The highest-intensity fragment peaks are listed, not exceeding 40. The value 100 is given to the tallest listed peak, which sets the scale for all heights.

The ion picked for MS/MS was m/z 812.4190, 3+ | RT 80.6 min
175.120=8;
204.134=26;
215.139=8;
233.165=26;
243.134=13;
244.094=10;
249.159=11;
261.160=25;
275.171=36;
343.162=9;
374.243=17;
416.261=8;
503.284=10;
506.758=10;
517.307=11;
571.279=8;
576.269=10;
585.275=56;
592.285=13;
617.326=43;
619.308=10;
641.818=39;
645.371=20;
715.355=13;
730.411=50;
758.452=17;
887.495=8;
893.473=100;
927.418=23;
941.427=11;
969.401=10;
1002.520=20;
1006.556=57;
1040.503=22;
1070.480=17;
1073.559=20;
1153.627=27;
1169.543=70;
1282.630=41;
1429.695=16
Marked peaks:
204.134 → y2 +GK
275.171 → y3 +A
374.243 → y4 +V
503.284 → y5 +E
617.326 → y6 +N
730.411 → y7 +L
893.473 → y8 +Y
1006.556 → y9 +L
1153.627 → y10 +F
927.418 → b10
1040.503 → b11 +L
1169.543 → b12 +E
585.275 → b12++
1282.630 → b13 +L
641.818 → b13++
1429.695 → b14 +F
715.355 → b14++
1073.559 → y20-H2O++
576.269 → b12-H2O++
215.139 → int. LE-CO
233.165 → int. LF-CO
243.134 → int. LE
244.094 → int. NE
261.160 → int. LF
343.162 → int. NEV
Peptide call: VGDGTTHSTALELFLYLNEVAGK
Conf.: 0.99
Molecular formula: C109H171N27O36
Theoretical neutral mass: 2434.2380 Da
Error: -1.2 ppm
Bonds covered: 12 of 22
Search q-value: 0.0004
Protein match: Argininosuccinate synthase (ASS1, P14568)
Organism: Bos taurus
Precursor neutral mass: 2434.235 Da

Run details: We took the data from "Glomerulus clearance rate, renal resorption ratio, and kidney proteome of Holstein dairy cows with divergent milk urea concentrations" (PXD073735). The sample material stems from Bos taurus. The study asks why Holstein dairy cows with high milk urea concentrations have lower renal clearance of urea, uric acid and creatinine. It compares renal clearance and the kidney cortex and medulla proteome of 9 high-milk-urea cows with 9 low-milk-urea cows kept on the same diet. Recorded for this sample: strain: German Holstein; material: kidney cortex and medulla; medium: total mixed ration, 15% crude protein. Proteolytic enzyme: trypsin. Measured on Q Exactive HF.